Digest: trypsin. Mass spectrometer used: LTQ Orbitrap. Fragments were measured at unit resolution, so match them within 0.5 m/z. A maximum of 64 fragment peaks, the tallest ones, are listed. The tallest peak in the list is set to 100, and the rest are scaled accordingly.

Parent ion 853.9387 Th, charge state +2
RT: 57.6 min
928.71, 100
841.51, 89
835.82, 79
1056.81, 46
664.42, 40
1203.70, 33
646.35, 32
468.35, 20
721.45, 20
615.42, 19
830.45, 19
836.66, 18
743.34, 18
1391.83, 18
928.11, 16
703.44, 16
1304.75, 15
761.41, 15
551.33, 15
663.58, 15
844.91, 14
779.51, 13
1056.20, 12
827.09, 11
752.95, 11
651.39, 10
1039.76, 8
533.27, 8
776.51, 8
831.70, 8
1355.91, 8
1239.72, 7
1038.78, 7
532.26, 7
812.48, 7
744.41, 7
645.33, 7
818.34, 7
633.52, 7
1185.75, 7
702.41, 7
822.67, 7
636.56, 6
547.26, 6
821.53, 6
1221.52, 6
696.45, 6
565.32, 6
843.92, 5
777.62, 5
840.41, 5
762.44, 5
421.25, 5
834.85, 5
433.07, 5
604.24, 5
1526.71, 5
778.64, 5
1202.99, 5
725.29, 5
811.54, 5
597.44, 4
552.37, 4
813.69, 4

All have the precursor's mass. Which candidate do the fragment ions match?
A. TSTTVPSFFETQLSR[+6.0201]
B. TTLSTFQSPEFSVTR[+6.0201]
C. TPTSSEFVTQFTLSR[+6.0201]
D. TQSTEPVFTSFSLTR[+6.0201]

B
Count of matched b and y ions: 2 for A, 16 for B, 2 for C and 5 for D.

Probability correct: 99%
Annotation: 421.25 -> y7²⁺, 468.35 -> y4, 597.44 -> y5-H2O, 615.42 -> y5, 633.52 -> b6-H2O, 651.39 -> b6, 696.45 -> y12²⁺, 752.95 -> y13²⁺, 761.41 -> b7-H2O, 779.51 -> b7, 841.51 -> y7, 844.91 -> precursor-H2O²⁺, 928.71 -> y8, 1056.81 -> y9, 1185.75 -> y10-H2O, 1203.70 -> y10, 1239.72 -> b11, 1304.75 -> y11, 1391.83 -> y12, 1526.71 -> b14